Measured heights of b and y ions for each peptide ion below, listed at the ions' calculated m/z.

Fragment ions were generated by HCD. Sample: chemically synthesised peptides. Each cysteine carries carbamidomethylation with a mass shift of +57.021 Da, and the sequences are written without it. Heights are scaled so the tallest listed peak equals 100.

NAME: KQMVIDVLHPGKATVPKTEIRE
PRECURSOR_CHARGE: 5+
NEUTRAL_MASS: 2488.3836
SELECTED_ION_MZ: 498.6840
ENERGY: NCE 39
m/z|I(rel)|annotation
148.0604|6|y1
257.1608|14|b2
304.1616|5|y2
358.2047|1|y9+++
388.2013|36|b3
417.2456|37|y3
436.7455|45|y7++
473.2710|2|b13+++
475.9402|4|y13+++
486.2797|3|y8++
487.2697|65|b4
521.6265|6|y14+++
536.8035|1|y9++
546.2882|15|y4
559.3212|2|y15+++
572.3220|3|y10++
572.3273|3|b16+++
600.3538|4|b5
630.6863|5|y17+++
636.3695|6|y11++
647.3359|59|y5
664.8802|8|y12++
713.4066|37|y13++
715.3807|10|b6
775.4308|23|y6
781.9361|3|y14++
814.4492|3|b7
838.4781|2|y15++
872.4836|100|y7
927.5332|1|b8
971.5520|7|y8
972.5586|4|b18++
1072.5997|9|y9
1143.6368|7|y10
1328.7533|1|y12
1425.8060|2|y13

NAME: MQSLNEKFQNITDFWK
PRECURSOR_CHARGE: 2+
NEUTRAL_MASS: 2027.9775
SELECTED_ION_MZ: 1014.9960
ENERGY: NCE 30
m/z|I(rel)|annotation
147.1128|26|y1
260.1064|87|b2
333.1921|100|y2
347.1384|55|b3
460.2224|12|b4
480.2605|77|y3
574.2654|10|b5
595.2875|41|y4
667.3321|4|b11++
696.3351|68|y5
703.3079|28|b6
775.3694|22|b13++
785.3884|14|y12++
809.4192|17|y6
831.4029|20|b7
841.9305|16|y13++
885.4465|58|y14++
923.4622|35|y7
941.9432|16|b15++
949.4758|15|y15++
978.4713|17|b8
1051.5208|29|y8
1106.5299|17|b9
1198.5891|67|y9
1220.5729|17|b10
1326.6841|48|y10
1333.6569|11|b11
1455.7267|19|y11
1549.7316|17|b13
1569.7697|29|y12
1682.8536|4|y13
1696.7999|10|b14
1769.8857|11|y14

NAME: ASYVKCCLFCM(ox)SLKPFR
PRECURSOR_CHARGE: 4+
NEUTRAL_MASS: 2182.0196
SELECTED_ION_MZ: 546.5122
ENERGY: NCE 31
m/z|I(rel)|annotation
159.0764|48|b2
175.1190|23|y1
183.1165|3|y4+++
322.1397|5|b3
322.1874|4|y2
374.2292|6|y6++
401.2001|4|y9+++
419.2401|95|y3
447.7469|11|y7++
527.7623|40|y8++
545.5818|5|y12+++
588.2802|100|y13+++
588.9362|63|b14+++
601.2964|63|y9++
621.3030|65|y14+++
657.8385|23|y10++
660.4191|14|y5
675.6574|76|y15+++
704.6681|63|y16+++
709.3338|9|b6
737.8538|30|y11++
747.4512|28|y6
817.8691|86|y12++
818.8531|44|b13++
869.3644|7|b7
881.9166|46|y13++
894.4866|13|y7
931.4508|10|y14++
1054.5172|10|y8
1201.5857|6|y9
1314.6697|3|y10

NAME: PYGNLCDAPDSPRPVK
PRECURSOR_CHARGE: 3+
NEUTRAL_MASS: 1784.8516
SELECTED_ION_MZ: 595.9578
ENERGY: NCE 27
m/z|I(rel)|annotation
147.1128|13|y1
261.1234|25|b2
298.6976|5|y5++
318.1448|5|b3
342.2136|25|y6++
343.2340|3|y3
432.1878|27|b4
448.2534|99|y8++
483.7720|49|y9++
541.2855|7|y10++
545.2719|22|b5
621.3008|22|y11++
677.8428|10|y12++
683.4199|26|y6
705.3025|5|b6
722.3197|4|b13++
734.8643|10|y13++
763.3750|100|y14++
798.4468|21|y7
820.3294|58|b7
844.9067|59|y15++
891.3665|14|b8
895.4996|94|y8
966.5367|12|y9
1081.5636|8|y10
1103.4463|7|b10
1241.5942|3|y11

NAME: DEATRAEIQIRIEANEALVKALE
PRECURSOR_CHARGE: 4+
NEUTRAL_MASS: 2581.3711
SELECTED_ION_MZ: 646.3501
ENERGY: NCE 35
m/z|I(rel)|annotation
148.0604|61|y1
245.0768|30|b2
261.1445|9|y2
280.1761|3|y5++
316.1139|4|b3
332.1816|3|y3
336.7182|12|y6++
372.2367|2|y7++
387.1748|3|b7++
443.7169|3|b8++
460.2766|44|y4
507.7462|3|b9++
509.2705|3|b13+++
532.9495|2|b14+++
559.3450|71|y5
570.9638|2|b15+++
613.9780|8|b16+++
642.3387|6|b11++
644.2998|2|b6
672.4291|52|y6
675.3517|2|b18+++
698.8808|5|b12++
743.4662|17|y7
763.4021|27|b13++
773.3424|12|b7
774.7519|13|b21+++
780.1078|6|y21+++
798.9207|40|b14++
812.4466|5|b22+++
855.9421|100|b15++
886.4265|5|b8
920.4634|84|b16++
955.9819|41|b17++
1012.5240|10|b18++
1014.4850|2|b9
1062.0582|6|b19++

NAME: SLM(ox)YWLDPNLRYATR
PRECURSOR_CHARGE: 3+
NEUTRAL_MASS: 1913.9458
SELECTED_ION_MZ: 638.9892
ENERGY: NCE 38
m/z|I(rel)|annotation
175.1190|9|y1
201.1234|7|b2
276.1666|1|y2
347.2037|1|y3
348.1588|5|b3
390.2298|1|y6++
495.7776|100|y8++
510.2671|3|y4
553.2911|2|y9++
609.8331|6|y10++
702.8727|11|y11++
784.4044|8|y12++
857.9221|1|y13++
990.5479|1|y8

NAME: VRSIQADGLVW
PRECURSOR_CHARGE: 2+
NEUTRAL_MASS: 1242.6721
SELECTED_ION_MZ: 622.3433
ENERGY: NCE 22
m/z|I(rel)|annotation
205.0972|55|y1
256.1768|1|b2
304.1656|28|y2
414.2221|5|b8++
417.2496|1|y3
456.2929|1|b4
470.7642|26|b9++
474.2711|1|y4
520.2984|24|b10++
584.3515|4|b5
589.2980|1|y5
655.3886|3|b6
660.3351|1|y6
770.4155|5|b7
788.3937|1|y7
827.4370|12|b8
940.5211|76|b9
1039.5895|100|b10

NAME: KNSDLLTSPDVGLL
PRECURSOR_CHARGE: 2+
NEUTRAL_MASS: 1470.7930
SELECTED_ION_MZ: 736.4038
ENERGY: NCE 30
m/z|I(rel)|annotation
132.1019|21|y1
243.1452|5|b2
245.1860|45|y2
302.2074|13|y3
330.1772|4|b3
401.2758|9|y4
445.2041|13|b4
478.7560|1|b9++
516.3028|1|y5
536.2695|9|b10++
558.2882|34|b5
585.8037|8|b11++
613.3555|66|y6
614.3144|41|b12++
670.8564|11|b13++
671.3723|59|b6
700.3876|28|y7
772.4199|49|b7
801.4352|5|y8
859.4520|53|b8
914.5193|4|y9
956.5048|2|b9
1071.5317|39|b10
1142.6304|3|y11
1170.6001|27|b11
1227.6216|100|b12
1340.7056|7|b13

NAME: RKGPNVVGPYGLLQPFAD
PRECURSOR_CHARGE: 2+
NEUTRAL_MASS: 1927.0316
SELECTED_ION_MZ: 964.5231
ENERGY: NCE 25
m/z|I(rel)|annotation
205.0819|1|y2
285.2033|4|b2
342.2248|1|b3
352.1503|4|y3
449.2031|100|y4
534.8011|1|b10++
553.3205|1|b5
563.3118|2|b11++
577.2617|13|y5
619.8538|8|b12++
652.3889|4|b6
676.3959|11|b13++
690.3457|2|y6
740.4252|67|b14++
751.4573|13|b7
788.9515|7|b15++
803.4298|1|y7
808.4788|4|b8
860.4512|1|y8
862.4858|23|b16++
898.0043|35|b17++
905.5316|1|b9
1068.5948|3|b10
1120.5674|1|y10
1125.6163|2|b11
1177.5887|4|y11
1238.7004|5|b12
1276.6572|1|y12
1351.7844|12|b13
1375.7256|1|y13
1479.8430|44|b14
1643.8428|1|y16